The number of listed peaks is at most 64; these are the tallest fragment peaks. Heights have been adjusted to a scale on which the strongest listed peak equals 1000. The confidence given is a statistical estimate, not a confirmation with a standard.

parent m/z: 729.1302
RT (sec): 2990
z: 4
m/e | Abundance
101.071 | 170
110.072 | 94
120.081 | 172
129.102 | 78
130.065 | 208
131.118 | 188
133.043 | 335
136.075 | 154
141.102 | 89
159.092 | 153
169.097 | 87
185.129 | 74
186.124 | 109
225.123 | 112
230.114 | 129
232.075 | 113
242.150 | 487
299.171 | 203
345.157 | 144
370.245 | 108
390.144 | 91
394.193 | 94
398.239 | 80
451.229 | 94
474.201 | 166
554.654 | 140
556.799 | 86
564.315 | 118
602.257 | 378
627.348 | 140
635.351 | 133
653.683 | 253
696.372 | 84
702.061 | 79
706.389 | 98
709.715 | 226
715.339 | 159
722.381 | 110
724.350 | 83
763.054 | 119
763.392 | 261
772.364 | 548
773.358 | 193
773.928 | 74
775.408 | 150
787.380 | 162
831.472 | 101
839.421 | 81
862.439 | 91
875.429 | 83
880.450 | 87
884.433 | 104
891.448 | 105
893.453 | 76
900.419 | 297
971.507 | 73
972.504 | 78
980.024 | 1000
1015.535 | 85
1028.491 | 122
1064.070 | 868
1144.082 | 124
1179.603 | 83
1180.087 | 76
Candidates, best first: {"LQGVSAAC(cam)PAPSSAAHQ(deam)LEHLSAKLQKI": 0.70, "LQGVSAAC(cam)PAPSSAAHQLEHLSAKLQ(deam)KI": 0.20}
These differ only in where the modification sits.
Organism: Homo sapiens
Fragment ions for the leading candidate: immonium H 110.072 | immonium C(cam) 133.043 | internal PA-CO 141.102 | internal PA 169.097 | b2-NH3 225.123 | internal AC(cam) 232.075 | b2 242.150 | b3 299.171 | b4 398.239 | b7 627.348 | y18^3 653.683 | y20^3 709.715 | y21^3 763.054 | y21^3+i 763.392 | b8 787.380 | y24^3 839.421 | b9 884.433 | y26^3 891.448 | y18-NH3^2 971.507 | y18^2 980.024 | y19^2 1015.535 | y20^2 1064.070 | y21^2 1144.082 | y22^2 1179.603

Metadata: The sample originates from Homo sapiens. Recorded for this sample: strain: Jurkat; extract: K-GG peptide immunoprecipitation; method: SILAC triple labelling (light/medium/heavy), basic reversed-phase fractionation; fraction: basic reversed-phase fraction 7. The fragments were produced by HCD.